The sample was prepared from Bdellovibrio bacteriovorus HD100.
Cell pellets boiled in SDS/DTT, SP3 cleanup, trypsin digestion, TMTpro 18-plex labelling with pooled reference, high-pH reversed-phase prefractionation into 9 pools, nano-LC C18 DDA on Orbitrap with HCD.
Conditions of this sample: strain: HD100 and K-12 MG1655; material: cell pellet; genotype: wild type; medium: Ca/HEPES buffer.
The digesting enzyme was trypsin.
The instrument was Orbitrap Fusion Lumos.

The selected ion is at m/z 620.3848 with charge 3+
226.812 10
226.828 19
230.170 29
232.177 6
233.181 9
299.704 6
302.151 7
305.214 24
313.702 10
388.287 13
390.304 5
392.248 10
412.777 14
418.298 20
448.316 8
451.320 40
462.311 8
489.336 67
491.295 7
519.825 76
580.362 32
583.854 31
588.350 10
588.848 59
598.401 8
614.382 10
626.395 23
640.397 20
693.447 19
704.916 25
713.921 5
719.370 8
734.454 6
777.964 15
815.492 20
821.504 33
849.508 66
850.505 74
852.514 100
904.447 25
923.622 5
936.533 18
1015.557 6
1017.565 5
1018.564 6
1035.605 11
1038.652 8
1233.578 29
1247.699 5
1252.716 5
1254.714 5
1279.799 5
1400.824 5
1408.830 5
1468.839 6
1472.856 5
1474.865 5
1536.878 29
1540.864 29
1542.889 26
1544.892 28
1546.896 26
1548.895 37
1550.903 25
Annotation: y1 +K(tmtpro) = 451.320, y2 +E = 580.362, y3 +L = 693.447, y4 +Q = 821.504, y5 +D = 936.533, y6 +V = 1035.605, y7^2 +K(tmtpro) = 734.454, b1 +(tmtpro)-S = 392.248, b2^2 +K(tmtpro) = 412.777, b3 +V = 923.622, b3^2 = 462.311, b4 +D = 1038.652, b4^2 = 519.825, b5^2 +Q = 583.854, b6 +L = 1279.799, b6^2 = 640.397, b7 +E = 1408.830, b7^2 = 704.916, y6-NH3 = 1018.564, prec-H2O^3 = 614.382, cleaved tag = 305.214
Putative peptide: (tmtpro)-SK(tmtpro)VDQLEK(tmtpro), very strong
Chemical formula: C64[13C]21H146N14[15N]6O24
Monoisotopic mass: 1858.1345 Da
Share of listed intensity explained: 31%
Bond coverage: 7 of 7
Observed mass: 1858.133 Da
Residues whose order the peaks leave open: none